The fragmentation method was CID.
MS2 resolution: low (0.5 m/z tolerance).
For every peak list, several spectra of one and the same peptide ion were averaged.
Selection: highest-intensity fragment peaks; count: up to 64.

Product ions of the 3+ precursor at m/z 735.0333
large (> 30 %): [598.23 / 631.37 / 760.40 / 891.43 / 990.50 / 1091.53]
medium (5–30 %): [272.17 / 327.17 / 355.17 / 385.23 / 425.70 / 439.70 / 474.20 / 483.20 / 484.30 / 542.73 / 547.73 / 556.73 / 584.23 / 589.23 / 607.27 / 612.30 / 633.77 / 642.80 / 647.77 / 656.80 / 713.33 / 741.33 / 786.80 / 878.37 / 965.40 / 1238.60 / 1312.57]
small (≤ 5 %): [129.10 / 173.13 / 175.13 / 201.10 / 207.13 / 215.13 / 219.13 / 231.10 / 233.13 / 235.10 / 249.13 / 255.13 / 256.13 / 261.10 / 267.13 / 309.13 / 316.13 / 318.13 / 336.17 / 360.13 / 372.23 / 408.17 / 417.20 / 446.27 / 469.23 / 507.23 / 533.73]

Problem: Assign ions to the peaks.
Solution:
| m/z | ion |
|---|---|
| 175.13 | y1 |
| 272.17 | y2 |
| 385.23 | y3 |
| 484.30 | y4 |
| 631.37 | y5 |
| 760.40 | y6 |
| 891.43 | y7 |
| 446.27 | y7^2 |
| 990.50 | y8 |
| 1091.53 | y9 |
| 1238.60 | y10 |
| 355.17 | b4 |
| 612.30 | b6 |
| 741.33 | b7 |
| 878.37 | b8 |
| 439.70 | b8^2 |
| 965.40 | b9 |
| 556.73 | b10^2 |
| 1312.57 | b12 |
| 656.80 | b12^2 |
| 786.80 | b14^2 |
| 255.13 | y2-NH3 |
| 474.20 | b9-H2O^2 |
| 547.73 | b10-H2O^2 |
| 598.23 | b11-H2O^2 |
| 647.77 | b12-H2O^2 |
| 327.17 | a4 |
| 584.23 | a6 |
| 483.20 | b5 or b9^2 |
| 607.27 | b11^2 or b16^3 |
| 713.33 | a7 or b13-H2O^2 |

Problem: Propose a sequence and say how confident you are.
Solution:
- Q(pyro)SGVKEEHSFTVMEFVLPR	99%

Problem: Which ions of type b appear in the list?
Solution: b4, b6, b7, b8, b9, b10, b12 and b14.

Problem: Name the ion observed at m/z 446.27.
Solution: m/z 446.27 is labelled y7^2, which refers to the last 7 residues (MEFVLPR), charge 2+.

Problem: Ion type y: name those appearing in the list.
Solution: y1, y2, y3, y4, y5, y6, y7, y8, y9 and y10.

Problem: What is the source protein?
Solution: Alpha-1-inhibitor 3 (A1i3, P14046), residues 210 to 228; it is shared, with other genes numbering 2.